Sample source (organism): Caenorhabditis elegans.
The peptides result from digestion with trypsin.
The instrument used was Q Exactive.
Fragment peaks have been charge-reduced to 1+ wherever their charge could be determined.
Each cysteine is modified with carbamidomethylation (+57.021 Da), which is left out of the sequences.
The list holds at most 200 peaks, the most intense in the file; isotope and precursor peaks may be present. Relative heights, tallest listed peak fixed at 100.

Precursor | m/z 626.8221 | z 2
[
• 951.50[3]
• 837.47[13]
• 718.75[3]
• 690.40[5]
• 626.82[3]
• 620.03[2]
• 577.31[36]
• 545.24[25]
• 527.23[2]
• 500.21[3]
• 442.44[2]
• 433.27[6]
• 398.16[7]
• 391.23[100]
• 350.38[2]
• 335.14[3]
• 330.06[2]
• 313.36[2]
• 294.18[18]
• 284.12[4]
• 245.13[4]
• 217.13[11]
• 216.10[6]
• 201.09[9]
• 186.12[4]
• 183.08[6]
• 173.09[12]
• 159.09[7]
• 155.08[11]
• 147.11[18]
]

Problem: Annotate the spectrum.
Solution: 147.11 y1 +K, 294.18 y2 +F, 391.23 y3 +P, 577.31 y4 +W, 690.40 y5 +L, 837.47 y6 +F, 951.50 y7 +N, 201.09 b2 +EA, 183.08 b2-H2O, 284.12 b3-H2O, 398.16 b4-H2O, 545.24 b5-H2O, 173.09 a2, 626.82 p++, 216.10 internal-TN, 217.13 internal-PF-CO, 245.13 internal-PF, 159.09 imm W

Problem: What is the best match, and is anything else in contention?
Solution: EATNFLWPFK, 99%

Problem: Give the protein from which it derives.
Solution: Large ribosomal subunit protein uL30 (rpl-7, O01802), residues 199 to 208.

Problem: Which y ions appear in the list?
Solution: y1, y2, y3, y4, y5, y6 and y7.

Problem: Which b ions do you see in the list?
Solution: b2.

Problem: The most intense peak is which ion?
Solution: The ion y3 gives the peak at m/z 391.23; it corresponds to the last 3 residues (PFK), charge 1+.